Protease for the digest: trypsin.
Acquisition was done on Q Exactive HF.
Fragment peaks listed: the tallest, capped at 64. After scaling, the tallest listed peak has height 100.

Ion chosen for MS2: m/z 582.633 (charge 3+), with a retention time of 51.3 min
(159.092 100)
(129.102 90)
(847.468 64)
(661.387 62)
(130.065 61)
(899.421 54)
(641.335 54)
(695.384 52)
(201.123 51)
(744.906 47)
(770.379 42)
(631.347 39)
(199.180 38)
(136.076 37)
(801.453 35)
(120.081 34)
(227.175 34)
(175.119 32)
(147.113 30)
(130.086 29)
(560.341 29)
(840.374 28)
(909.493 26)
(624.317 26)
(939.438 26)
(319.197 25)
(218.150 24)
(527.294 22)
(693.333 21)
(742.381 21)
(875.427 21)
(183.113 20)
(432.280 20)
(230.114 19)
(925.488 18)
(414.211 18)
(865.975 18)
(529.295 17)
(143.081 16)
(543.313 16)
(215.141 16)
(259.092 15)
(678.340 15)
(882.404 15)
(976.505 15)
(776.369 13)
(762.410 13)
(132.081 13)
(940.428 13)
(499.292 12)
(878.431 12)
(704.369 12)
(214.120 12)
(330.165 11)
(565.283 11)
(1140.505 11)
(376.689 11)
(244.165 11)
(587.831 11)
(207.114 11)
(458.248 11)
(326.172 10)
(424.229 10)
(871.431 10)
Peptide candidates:
1. QREINEEWTQITAK: 0.99
Molecular formula: C75H120N22O26
Theoretical neutral mass: 1744.8744 Da
Matched intensity: 51%
Bonds covered: 11 of 13
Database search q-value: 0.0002
Observed mass: 1744.877 Da
Peaks accounted for:
(159.092 100) [Imm-W]
(129.102 90) [y1-H2O+]
(847.468 64) [y7+]
(661.387 62) [y6+]
(130.065 61) [unknown]
(899.421 54) [b7+]
(641.335 54) [b5+]
(695.384 52) [unknown]
(201.123 51) [y2-NH3+]
(744.906 47) [unknown]
(770.379 42) [b6+]
(631.347 39) [unknown]
(199.180 38) [unknown]
(136.076 37) [unknown]
(801.453 35) [unknown]
(120.081 34) [unknown]
(227.175 34) [unknown]
(175.119 32) [unknown]
(147.113 30) [y1+]
(130.086 29) [y1-NH3+]
(560.341 29) [y5+]
(840.374 28) [unknown]
(909.493 26) [unknown]
(624.317 26) [b5-NH3+]
(939.438 26) [unknown]
(319.197 25) [y3+]
(218.150 24) [y2+]
(527.294 22) [b4+]
(693.333 21) [unknown]
(742.381 21) [a6+]
(875.427 21) [unknown]
(183.113 20) [unknown]
(432.280 20) [y4+]
(230.114 19) [int. TQ]
(925.488 18) [unknown]
(414.211 18) [b3+]
(865.975 18) [unknown]
(529.295 17) [unknown]
(143.081 16) [unknown]
(543.313 16) [y5-NH3+]
(215.141 16) [int. IT]
(259.092 15) [int. EE]
(678.340 15) [unknown]
(882.404 15) [b7-NH3+]
(976.505 15) [y8+]
(776.369 13) [unknown]
(762.410 13) [unknown]
(132.081 13) [unknown]
(940.428 13) [unknown]
(499.292 12) [unknown]
(878.431 12) [unknown]
(704.369 12) [unknown]
(214.120 12) [unknown]
(330.165 11) [unknown]
(565.283 11) [unknown]
(1140.505 11) [unknown]
(376.689 11) [b6-H2O++]
(244.165 11) [unknown]
(587.831 11) [unknown]
(207.114 11) [unknown]
(458.248 11) [unknown]
(326.172 10) [unknown]
(424.229 10) [unknown]
(871.431 10) [a7+]